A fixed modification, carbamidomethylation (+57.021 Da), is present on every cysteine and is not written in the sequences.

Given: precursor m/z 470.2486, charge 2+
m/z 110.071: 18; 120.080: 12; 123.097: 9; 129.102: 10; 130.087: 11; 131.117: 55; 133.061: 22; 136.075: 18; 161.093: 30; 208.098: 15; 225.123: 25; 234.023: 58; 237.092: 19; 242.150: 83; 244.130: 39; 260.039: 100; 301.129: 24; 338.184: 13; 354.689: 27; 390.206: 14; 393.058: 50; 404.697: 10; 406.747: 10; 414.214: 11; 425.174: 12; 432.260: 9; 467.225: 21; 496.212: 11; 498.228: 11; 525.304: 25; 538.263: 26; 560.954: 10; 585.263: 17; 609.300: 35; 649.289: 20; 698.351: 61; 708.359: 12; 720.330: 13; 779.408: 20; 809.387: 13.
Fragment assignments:
m/z 110.071: immonium H
m/z 161.093: y2
m/z 225.123: b2-17
m/z 242.150: b2
m/z 338.184: internal ISH
m/z 354.689: b6^2
m/z 390.206: b7^2
m/z 404.697: y8-18^2
m/z 467.225: internal ISHE
m/z 498.228: y5
m/z 585.263: y6
m/z 698.351: y7
m/z 708.359: b6
m/z 779.408: b7
m/z 809.387: y8-17
Hits:
- LQISHEAAA | secure
Modified residues: none | Elemental formula: C40H66N12O14 | Calculated mass: 938.4821 Da | Precursor error: +0.5 ppm | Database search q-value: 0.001 | From protein: ATP-dependent RNA helicase A (DHX9, Q08211) | Residues: 1090-1098 | Species: Homo sapiens | Specificity: one end was not made by the enzyme | Order not fixed by the main ion series: L1-Q2, H5-E6

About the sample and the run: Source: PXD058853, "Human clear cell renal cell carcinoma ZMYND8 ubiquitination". Sample from Homo sapiens. Experimental condition: strain: HEK293T; material: cell lysate immunoprecipitate; genotype: overexpression of tagged ZMYND8, ubiquitin and SPOP. Proteolytic enzyme: trypsin. Analysis was carried out on LTQ Orbitrap Elite. Where isotope peaks gave a fragment's charge, it was converted to its singly charged m/z.